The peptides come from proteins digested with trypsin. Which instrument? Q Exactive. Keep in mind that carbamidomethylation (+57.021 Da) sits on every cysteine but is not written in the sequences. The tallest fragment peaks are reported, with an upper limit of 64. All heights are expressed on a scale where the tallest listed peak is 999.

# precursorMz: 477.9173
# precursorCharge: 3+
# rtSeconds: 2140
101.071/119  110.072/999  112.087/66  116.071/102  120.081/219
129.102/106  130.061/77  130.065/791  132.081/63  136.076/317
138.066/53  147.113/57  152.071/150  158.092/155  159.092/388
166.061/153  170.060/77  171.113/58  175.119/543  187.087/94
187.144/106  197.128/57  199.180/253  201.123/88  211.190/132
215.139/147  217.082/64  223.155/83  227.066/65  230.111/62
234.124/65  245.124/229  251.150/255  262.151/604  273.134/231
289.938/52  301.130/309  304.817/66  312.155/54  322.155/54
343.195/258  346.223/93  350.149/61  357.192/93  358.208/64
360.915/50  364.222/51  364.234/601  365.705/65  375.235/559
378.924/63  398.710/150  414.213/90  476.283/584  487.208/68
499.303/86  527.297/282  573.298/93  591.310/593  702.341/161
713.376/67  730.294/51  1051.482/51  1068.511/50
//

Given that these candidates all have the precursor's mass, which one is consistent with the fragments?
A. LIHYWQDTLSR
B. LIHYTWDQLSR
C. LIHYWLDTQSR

Chosen: A (LIHYWQDTLSR).

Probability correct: 95%
What each peak is:
m/z 110.072: imm(H)
m/z 262.151: y2
m/z 364.234: b3
m/z 591.310: y5
m/z 476.283: y4
m/z 375.235: y3
m/z 175.119: y1
m/z 159.092: imm(W)
m/z 136.076: imm(Y)
m/z 301.130: HY internal
m/z 527.297: b4
m/z 251.150: IH internal
m/z 199.180: a2
m/z 273.134: HY-CO internal
m/z 245.124: y2-NH3
m/z 702.341: y6-NH3
m/z 158.092: y1-NH3
m/z 215.139: TL internal
m/z 101.071: imm(Q)
m/z 187.144: TL-CO internal
m/z 357.192: b5++
m/z 573.298: y5-H2O
m/z 346.223: b3-H2O
m/z 414.213: IHY internal
m/z 201.123: LS internal
m/z 499.303: a4
m/z 223.155: IH-CO internal
m/z 487.208: HYW internal
m/z 713.376: b5
m/z 112.087: imm(R-NH3)
m/z 217.082: DT internal
m/z 358.208: y3-NH3
m/z 350.149: YW internal
m/z 197.128: TL-H2O internal
m/z 322.155: YW-CO internal
m/z 1051.482: y8-NH3
m/z 1068.511: y8